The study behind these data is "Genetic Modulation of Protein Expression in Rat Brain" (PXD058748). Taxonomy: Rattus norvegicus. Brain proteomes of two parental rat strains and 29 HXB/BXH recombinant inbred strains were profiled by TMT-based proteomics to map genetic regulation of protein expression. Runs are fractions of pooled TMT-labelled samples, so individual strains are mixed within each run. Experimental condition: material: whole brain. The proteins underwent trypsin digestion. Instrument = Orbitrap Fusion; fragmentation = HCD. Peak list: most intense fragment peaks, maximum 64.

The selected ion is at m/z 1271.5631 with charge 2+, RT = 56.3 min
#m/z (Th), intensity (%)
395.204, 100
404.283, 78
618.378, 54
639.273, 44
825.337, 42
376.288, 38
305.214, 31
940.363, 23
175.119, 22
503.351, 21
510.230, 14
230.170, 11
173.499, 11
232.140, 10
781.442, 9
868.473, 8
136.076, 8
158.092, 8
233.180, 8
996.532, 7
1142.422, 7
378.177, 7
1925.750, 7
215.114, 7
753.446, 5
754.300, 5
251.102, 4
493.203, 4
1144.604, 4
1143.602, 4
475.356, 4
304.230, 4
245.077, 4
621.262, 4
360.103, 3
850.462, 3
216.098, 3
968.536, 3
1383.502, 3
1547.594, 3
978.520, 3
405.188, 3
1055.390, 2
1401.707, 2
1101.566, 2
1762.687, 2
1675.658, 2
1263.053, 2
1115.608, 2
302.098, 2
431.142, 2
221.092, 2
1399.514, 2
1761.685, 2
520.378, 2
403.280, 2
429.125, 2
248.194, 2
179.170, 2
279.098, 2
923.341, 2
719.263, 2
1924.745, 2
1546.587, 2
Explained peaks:
175.119,y1
232.140,y2
395.204,y3
510.230,y4
639.273,y5
754.300,y6
825.337,y7
940.363,y8
1055.390,y9
1142.422,y10
1399.514,y12
1546.587,y13
1761.685,y15
1924.745,y16
404.283,b1
503.351,b2
618.378,b3
781.442,b4
868.473,b5
996.532,b6
1143.602,b7
158.092,y1-NH3
215.114,y2-NH3
378.177,y3-NH3
493.203,y4-NH3
621.262,y5-H2O
923.341,y8-NH3
850.462,b5-H2O
978.520,b6-H2O
376.288,a1
475.356,a2
753.446,a4
968.536,a6
1115.608,a7
1263.053,parent-NH3++
216.098,internal SQ
221.092,internal YG
245.077,internal DE
251.102,internal YS
279.098,internal DY
302.098,internal DDA
360.103,internal DED
431.142,internal DADE
136.076,imm(Y)
305.214,cleaved tag
1144.604,b7 isotope
1547.594,y13 isotope
1762.687,y15 isotope
Sequence: [+304.2071]-VVDYSQFQESDDADEDYGR
Reliability: secure, 99%
Not ruled out: n/a
Modifications: a TMTpro tag on the N-terminus
Chemical formula: C102[13C]7H157N25[15N]2O43
Matched intensity: 91%
Bond coverage: 17 of 18